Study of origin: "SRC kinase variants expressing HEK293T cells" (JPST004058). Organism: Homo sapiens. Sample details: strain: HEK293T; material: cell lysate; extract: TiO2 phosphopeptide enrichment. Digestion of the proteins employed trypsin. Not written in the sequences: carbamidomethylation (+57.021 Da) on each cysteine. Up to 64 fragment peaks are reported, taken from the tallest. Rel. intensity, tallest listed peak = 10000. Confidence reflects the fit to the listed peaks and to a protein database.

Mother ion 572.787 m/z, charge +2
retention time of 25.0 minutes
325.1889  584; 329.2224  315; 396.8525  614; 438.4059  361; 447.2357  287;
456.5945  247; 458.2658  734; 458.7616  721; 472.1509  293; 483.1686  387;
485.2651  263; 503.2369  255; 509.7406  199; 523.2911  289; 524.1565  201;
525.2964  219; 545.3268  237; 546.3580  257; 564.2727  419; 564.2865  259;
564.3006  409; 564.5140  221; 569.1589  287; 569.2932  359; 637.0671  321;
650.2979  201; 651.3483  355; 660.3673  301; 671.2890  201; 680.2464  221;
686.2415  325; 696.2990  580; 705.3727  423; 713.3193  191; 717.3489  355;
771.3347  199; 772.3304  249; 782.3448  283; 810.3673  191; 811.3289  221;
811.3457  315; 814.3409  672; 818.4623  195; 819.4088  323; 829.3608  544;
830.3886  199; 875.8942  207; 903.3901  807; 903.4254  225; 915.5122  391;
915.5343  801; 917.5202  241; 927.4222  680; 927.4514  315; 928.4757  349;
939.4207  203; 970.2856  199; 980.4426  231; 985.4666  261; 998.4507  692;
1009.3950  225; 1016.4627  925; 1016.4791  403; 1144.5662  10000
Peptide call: KLY[+79.9663]DIDVAK 99%
PTMs: phosphorylation on Y3; Elemental formula: C49H82N11O18P; Theoretical neutral mass: 1143.5577 Da; Cleavages seen: 7 of 8; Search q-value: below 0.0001; Source protein: Large ribosomal subunit protein uL23 (RPL23A, P62750); Precursor neutral mass: 1143.559 Da; Order not shown by the fragments: D6-V7
Identified fragments: 1144.5662 precursor | 1016.4627 y8 | 903.3901 y7 | 998.4507 b8 | 927.4222 b7 | 696.2990 b5-NH3 | 564.2727 precursor-NH3²⁺ | 660.3673 y6 | 545.3268 y5 | 980.4426 b8-H2O | 811.3289 b6-NH3 | 713.3193 b5